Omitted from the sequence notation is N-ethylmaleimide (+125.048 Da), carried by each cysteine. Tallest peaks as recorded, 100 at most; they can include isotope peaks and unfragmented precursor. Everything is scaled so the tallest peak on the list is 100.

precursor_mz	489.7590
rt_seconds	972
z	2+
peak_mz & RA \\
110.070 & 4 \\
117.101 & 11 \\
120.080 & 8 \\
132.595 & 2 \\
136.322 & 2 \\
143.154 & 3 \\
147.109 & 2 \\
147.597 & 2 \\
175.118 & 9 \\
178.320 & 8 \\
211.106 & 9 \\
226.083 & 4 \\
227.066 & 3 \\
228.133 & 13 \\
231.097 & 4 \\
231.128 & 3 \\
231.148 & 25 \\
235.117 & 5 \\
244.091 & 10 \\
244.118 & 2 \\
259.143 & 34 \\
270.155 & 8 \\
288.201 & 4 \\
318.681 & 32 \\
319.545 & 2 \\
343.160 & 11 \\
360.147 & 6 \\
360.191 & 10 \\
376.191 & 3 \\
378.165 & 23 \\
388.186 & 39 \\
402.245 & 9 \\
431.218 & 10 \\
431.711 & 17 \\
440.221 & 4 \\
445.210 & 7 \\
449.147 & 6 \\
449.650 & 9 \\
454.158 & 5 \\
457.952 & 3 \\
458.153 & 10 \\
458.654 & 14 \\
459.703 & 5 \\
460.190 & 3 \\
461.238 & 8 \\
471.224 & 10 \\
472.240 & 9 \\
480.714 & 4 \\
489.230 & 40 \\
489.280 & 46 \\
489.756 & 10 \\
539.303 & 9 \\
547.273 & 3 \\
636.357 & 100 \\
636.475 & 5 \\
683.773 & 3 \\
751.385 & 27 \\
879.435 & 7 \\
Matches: {"VQDPHNLR": "almost certain"}
Modified residues: none; Theoretical neutral mass: 977.5043 Da; Cleavages seen: 7 of 7; Neutral mass: 977.503 Da; Stretches of unproven order: none
Fragment ions: 175.118 [y1] | 288.201 [y2] | 402.245 [y3] | 539.303 [y4] | 270.155 [y4++] | 636.357 [y5] | 318.681 [y5++] | 751.385 [y6] | 376.191 [y6++] | 879.435 [y7] | 228.133 [b2] | 343.160 [b3] | 431.218 [y7-H2O++] | 431.711 [y7-NH3++] | 211.106 [b2-NH3] | 489.756 [parent++] | 235.117 [int(PH)] | 244.091 [int(QD)] | 110.070 [imm(H)]

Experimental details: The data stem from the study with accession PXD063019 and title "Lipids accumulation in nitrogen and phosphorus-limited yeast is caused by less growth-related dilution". Organisms in this study: Yarrowia lipolytica and Rhodotorula toruloides. Conditions of this sample: strain: IFO0880; material: cells; method: label-free data-dependent acquisition, Orbitrap Fusion Lumos. Cleavage enzyme: trypsin. Dissociation method: HCD.